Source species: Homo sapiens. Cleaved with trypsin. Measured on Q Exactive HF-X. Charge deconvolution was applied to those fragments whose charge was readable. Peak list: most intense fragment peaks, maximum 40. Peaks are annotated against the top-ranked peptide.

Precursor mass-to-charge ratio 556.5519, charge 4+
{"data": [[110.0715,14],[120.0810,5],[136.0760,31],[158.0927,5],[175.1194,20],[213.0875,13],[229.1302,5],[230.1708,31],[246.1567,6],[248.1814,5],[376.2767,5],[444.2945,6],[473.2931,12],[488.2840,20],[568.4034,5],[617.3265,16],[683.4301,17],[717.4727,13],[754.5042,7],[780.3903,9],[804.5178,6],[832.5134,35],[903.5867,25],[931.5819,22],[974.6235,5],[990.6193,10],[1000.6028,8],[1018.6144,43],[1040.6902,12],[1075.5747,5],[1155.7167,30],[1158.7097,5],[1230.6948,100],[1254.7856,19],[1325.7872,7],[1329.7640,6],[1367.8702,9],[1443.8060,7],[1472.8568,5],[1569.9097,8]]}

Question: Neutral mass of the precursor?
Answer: Computed: 2222.178 Da. Method: (m/z − 1.00728) × 4.

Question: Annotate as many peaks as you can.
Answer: 136.08 immonium Y, 158.09 y1-17, 175.12 y1, 213.09 int. PD, 229.13 y2-17, 230.17 intact tag, 246.16 y2, 488.28 y4, 617.33 y5, 780.39 y6, 804.52 a3, 832.51 b3, 903.59 a4, 931.58 b4, 990.62 a5, 1000.60 b5-18, 1018.61 b5, 1230.69 b7, 1329.76 b8, 1443.81 b9

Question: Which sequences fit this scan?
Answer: (tmt)-K(tmt)MNVSPDVNYEELAR, 99%